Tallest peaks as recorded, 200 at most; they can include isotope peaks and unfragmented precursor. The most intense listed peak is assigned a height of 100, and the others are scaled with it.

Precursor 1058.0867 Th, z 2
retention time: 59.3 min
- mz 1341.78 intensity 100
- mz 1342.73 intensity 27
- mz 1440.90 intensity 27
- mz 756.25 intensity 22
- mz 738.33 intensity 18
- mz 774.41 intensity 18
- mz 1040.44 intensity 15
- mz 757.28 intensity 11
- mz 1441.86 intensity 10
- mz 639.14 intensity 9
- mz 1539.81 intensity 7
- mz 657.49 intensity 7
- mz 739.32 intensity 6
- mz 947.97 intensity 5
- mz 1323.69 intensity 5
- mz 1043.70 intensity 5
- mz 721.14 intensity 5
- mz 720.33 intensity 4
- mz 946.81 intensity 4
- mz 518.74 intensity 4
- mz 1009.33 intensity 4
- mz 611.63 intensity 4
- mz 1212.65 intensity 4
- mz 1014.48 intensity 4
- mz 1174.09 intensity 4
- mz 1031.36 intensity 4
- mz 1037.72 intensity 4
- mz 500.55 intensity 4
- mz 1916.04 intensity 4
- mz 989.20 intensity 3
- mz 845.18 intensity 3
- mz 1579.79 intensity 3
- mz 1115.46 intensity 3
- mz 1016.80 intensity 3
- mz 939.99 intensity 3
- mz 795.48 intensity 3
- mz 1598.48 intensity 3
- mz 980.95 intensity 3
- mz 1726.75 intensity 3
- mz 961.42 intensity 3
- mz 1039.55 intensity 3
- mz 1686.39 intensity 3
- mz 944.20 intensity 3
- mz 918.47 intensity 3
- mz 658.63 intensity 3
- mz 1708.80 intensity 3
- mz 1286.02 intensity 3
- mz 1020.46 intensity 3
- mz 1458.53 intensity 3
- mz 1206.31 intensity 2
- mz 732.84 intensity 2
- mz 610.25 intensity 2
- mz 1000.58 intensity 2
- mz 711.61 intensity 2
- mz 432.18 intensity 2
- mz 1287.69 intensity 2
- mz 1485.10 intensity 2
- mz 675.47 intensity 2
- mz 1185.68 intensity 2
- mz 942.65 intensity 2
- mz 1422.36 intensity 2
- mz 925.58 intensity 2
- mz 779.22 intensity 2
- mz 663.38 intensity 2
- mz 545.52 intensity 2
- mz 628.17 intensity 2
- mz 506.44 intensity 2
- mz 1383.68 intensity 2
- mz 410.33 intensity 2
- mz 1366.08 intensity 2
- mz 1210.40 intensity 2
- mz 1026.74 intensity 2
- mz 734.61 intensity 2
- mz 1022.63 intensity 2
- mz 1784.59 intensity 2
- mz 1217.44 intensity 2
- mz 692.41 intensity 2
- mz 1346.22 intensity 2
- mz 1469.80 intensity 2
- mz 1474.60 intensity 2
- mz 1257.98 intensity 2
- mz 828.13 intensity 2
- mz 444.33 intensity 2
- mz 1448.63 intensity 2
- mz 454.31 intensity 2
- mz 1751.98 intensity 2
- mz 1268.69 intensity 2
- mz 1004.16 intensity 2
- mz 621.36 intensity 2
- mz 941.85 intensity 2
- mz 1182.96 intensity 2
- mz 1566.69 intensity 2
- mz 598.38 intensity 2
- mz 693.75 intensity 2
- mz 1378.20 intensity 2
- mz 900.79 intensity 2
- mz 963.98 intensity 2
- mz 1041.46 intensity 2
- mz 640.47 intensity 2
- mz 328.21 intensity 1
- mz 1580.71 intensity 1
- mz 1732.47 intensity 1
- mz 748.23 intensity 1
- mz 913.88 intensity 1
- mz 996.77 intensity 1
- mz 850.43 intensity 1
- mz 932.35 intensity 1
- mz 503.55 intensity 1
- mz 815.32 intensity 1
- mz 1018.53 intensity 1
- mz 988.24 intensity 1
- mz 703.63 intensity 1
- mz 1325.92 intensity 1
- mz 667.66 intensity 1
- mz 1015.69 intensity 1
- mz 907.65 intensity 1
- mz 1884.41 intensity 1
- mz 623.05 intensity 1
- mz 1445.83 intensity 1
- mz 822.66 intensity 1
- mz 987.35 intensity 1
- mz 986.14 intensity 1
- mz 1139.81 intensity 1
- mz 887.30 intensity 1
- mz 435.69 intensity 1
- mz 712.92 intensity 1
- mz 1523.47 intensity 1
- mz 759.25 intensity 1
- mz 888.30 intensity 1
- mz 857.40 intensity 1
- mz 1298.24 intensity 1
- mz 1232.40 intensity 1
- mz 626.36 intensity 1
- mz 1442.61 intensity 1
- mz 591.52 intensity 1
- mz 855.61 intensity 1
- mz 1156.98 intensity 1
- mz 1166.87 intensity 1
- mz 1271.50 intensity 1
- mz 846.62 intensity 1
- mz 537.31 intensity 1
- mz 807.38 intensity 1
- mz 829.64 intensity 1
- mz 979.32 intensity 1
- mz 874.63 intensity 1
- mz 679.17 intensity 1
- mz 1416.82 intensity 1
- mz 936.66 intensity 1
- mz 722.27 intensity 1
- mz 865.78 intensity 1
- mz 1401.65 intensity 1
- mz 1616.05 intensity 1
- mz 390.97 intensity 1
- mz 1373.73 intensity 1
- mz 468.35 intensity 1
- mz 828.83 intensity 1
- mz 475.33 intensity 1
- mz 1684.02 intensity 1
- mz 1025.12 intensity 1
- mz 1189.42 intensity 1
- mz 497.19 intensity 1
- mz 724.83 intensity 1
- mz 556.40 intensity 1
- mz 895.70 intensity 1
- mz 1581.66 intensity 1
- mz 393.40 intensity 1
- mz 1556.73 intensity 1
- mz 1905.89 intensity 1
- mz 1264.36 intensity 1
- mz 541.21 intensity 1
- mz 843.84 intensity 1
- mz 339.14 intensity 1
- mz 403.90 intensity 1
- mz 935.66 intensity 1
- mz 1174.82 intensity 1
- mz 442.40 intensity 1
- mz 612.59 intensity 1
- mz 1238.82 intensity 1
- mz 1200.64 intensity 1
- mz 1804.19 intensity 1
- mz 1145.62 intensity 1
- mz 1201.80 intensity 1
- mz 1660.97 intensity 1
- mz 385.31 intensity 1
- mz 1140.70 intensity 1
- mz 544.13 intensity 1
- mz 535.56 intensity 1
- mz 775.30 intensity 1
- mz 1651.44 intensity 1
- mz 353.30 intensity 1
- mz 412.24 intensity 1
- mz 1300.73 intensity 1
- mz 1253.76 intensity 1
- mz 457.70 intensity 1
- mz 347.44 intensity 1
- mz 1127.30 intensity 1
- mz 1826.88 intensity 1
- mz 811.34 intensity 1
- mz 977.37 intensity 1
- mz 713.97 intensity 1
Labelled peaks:
1341.78	y12
1440.90	y13 +V
721.14	y13++
1539.81	y14 +V
432.18	b4
675.47	b7 +GSV
774.41	b8 +V
942.65	b10 +PA
1383.68	b14
1043.70	y9-NH3
1323.69	y12-H2O
657.49	b7-H2O
756.25	b8-H2O
925.58	b10-NH3
1037.72	b11-H2O
1579.79	b16-H2O
658.63	b7-H2O 13C
775.30	b8 13C
1342.73	y12 13C
1441.86	y13 13C
1580.71	b16-H2O 13C
Top hit: TTQTGSVVPALNTLTLELTR
Confidence in the match: 0.99
Calculated mass: 2114.1583 Da
Intensity explained: 42%
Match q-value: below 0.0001
Neutral mass: 2114.159 Da

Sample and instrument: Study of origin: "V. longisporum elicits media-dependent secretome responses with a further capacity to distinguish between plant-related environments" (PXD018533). Organism of origin: Verticillium longisporum. The sample: strain: Vl43; material: culture supernatant (exoproteome); medium: simulated xylem medium; time: 4 days in test medium after 4 days pre-culture. Proteins were digested with trypsin. Measured on LTQ Orbitrap Velos (CID). Fragment masses are of low resolution, good to about 0.5 m/z.